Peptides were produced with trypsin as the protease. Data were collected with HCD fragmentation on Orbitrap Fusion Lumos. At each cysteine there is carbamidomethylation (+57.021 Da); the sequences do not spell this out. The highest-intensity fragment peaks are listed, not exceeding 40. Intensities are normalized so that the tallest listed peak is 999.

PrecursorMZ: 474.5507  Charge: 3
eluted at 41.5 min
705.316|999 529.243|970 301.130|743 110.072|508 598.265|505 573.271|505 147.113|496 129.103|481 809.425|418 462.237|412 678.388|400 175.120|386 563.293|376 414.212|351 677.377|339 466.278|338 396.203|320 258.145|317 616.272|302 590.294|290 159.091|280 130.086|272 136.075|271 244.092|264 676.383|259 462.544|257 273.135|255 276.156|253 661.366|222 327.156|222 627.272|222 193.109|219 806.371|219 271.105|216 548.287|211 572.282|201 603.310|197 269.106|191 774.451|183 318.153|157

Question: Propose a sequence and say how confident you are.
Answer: HYLDSTDQWEK
Assignment confidence: 99%

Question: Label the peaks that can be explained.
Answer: 110.072 -> imm(H); 129.103 -> y_1-H2O; 130.086 -> y_1-NH3; 136.075 -> imm(Y); 147.113 -> y_1; 159.091 -> imm(W); 244.092 -> int DQ; 258.145 -> y_2-H2O; 273.135 -> a_2; 276.156 -> y_2; 301.130 -> b_2; 396.203 -> b_3-H2O; 414.212 -> b_3; 462.237 -> y_3; 529.243 -> b_4; 572.282 -> y_4-H2O; 573.271 -> y_4-NH3; 590.294 -> y_4; 598.265 -> b_5-H2O; 616.272 -> b_5; 705.316 -> y_5; 806.371 -> y_6

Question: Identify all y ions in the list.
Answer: y1, y2, y3, y4, y5 and y6.

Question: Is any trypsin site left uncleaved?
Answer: None.